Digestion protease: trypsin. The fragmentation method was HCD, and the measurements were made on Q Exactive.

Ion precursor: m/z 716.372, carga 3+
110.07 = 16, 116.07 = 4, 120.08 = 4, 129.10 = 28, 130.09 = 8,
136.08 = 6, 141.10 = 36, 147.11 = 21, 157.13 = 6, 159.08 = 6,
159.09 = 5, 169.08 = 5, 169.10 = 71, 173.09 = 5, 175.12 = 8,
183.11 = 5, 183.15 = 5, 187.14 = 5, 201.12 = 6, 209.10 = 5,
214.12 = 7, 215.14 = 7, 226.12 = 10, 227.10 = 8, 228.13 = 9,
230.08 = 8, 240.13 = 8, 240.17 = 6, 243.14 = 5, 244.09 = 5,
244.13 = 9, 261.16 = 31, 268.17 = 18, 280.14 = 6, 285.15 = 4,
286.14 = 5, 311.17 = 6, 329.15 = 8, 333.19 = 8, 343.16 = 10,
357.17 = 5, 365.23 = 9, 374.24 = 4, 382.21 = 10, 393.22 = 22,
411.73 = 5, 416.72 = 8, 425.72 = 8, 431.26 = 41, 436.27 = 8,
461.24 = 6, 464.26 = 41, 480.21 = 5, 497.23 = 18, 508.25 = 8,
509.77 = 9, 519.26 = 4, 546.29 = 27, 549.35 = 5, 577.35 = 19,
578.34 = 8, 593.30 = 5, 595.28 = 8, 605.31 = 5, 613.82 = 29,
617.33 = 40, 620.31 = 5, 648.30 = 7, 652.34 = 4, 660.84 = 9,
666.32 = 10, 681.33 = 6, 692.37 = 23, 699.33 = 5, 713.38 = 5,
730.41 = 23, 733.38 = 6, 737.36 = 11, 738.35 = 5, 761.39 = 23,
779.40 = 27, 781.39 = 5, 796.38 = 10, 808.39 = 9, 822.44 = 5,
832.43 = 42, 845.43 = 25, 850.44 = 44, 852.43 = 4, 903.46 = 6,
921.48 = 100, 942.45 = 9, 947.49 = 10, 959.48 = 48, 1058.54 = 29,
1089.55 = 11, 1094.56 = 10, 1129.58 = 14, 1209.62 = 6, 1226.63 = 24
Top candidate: AIAHALDSAAPAVNDLADGLNK
Certainty: 0.99
PTMs: none; Chemical formula: C92H151N27O32; Bonds covered: 17 of 21; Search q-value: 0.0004; Peptide ends: one end was not made by the enzyme; Order not shown by the fragments: A1-H4, L6-D7
Fragment ions:
ion	m/z
imm(H)	110.07
y1-H2O	129.10
y1-NH3	130.09
internal AP-CO	141.10
y1	147.11
a2	157.13
internal SA	159.08
internal AP	169.10
internal AH	209.10
internal VN	214.12
internal LN	228.13
internal ND	230.08
internal AAP	240.13
internal ADG	244.09
y2-NH3	244.13
y2	261.16
internal PAV	268.17
internal AHA	280.14
internal AVN	285.15
internal AAPA	311.17
internal VND	329.15
internal NDL	343.16
internal LADG	357.17
a4	365.23
y3	374.24
internal PAVN	382.21
b4	393.22
b9-H2O++	416.72
b9++	425.72
y4	431.26
a5	436.27
b10++	461.24
b5	464.26
internal PAVND	497.23
b11++	509.77
y5	546.29
y12-NH3++	605.31
y12++	613.82
y6	617.33
b7	692.37
y7-NH3	713.38
y7	730.41
b8-H2O	761.39
b8	779.40
a9	822.44
b9-H2O	832.43
y8	845.43
b9	850.44
b10-H2O	903.46
b10	921.48
y9-NH3	942.45
y9	959.48
y10	1058.54
y11	1129.58
y12-NH3	1209.62
y12	1226.63